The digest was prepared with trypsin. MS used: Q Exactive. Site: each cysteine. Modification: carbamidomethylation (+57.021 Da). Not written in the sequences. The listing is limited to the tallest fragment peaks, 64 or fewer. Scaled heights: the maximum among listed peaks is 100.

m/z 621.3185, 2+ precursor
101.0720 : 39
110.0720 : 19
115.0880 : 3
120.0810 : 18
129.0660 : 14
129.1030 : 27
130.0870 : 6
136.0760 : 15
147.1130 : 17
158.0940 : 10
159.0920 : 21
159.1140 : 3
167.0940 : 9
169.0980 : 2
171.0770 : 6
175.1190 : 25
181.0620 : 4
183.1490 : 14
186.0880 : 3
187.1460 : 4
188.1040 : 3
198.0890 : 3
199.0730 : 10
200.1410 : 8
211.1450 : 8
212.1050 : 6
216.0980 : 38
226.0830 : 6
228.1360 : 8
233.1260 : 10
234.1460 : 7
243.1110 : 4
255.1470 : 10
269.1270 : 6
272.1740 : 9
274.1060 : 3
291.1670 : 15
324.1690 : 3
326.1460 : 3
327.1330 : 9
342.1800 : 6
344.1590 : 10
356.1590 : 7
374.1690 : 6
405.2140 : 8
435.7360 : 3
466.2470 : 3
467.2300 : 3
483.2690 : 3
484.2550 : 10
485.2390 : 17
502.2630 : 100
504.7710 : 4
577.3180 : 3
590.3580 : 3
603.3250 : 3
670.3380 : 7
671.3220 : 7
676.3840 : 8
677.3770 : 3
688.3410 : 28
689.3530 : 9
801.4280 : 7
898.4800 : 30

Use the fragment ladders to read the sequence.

A precursor at m/z 621.3185 with charge 2+ means a neutral mass of 1240.622 Da.

Here is the y series, read from the C-terminus and starting from water plus a proton (19.018):
y1 147.1130: +128.0952 = K
y2 234.1460: +87.0330 = S
y3 291.1670: +57.0210 = G
y4 405.2140: +114.0470 = N
y5 502.2630: +97.0490 = P
y6 688.3410: +186.0780 = W
y7 801.4280: +113.0870 = L/I
y8 898.4800: +97.0520 = P
Last y ion to MH+: 343.15 = an open gap

b series read N-terminus first; origin at a proton (1.007):
b2 216.0980: +215.0907 = perhaps N + T, or Q + S (order unknown)
b3 344.1590: +128.0610 = Q

Reading, N- to C-terminus: [215.0907]QPLWPNGSK (unresolved stretches are given as masses). Each L may be isoleucine.

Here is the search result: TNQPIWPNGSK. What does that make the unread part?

Gap 215.0907 -> TN (215.091)
The whole peptide comes to 1240.620 Da, against 1240.622 measured.

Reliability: 0.99
What each peak is: y5 (502.26), immonium Q (101.07), b2 (216.10), y8 (898.48), y6 (688.34), y1-H2O (129.10), immonium W (159.09), y5-NH3 (485.24), y1 (147.11), y3 (291.17), internal-PI-CO (183.15), b2-NH3 (199.07), b3 (344.16), y5-H2O (484.26), b3-NH3 (327.13), internal-PI (211.15), y4 (405.21), y6-NH3 (671.32), y6-H2O (670.34), y2 (234.15), y7 (801.43), internal-PNGS (356.16), y1-NH3 (130.09), internal-PNG (269.13), internal-PN (212.11), internal-NQ (243.11), y9-H2O^2 (504.77), b2-H2O (198.09), b3-H2O (326.15), a2 (188.10)